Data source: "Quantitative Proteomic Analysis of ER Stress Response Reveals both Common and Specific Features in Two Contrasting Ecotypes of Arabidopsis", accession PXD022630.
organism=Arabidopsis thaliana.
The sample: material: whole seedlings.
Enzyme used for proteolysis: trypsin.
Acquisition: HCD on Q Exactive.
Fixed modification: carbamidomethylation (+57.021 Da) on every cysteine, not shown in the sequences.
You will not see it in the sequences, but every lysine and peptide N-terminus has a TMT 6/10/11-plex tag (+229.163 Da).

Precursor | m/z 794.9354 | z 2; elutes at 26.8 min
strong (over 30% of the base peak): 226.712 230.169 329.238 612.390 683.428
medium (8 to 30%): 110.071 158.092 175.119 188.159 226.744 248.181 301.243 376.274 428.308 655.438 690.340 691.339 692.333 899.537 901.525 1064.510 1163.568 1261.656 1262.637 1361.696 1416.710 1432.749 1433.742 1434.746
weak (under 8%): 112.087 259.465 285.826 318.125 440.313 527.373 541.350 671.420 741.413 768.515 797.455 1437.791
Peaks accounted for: 175.119 (y1) | 690.340 (y5) | 329.238 (b1) | 428.308 (b2) | 527.373 (b3) | 671.420 (b5) | 899.537 (b7) | 158.092 (y1-NH3) | 318.125 (y2-NH3) | 301.243 (a1) | 112.087 (imm R-NH3) | 230.169 (tag ion)
Ranking: {"VVVGSLDLNQCR": 0.99}
Modifications: only the fixed ones
Formula: C64[13C]4H118N19[15N]O21S
Theoretical neutral mass: 1587.8606 Da
Mass error: -2.7 ppm
Intensity explained: 33%
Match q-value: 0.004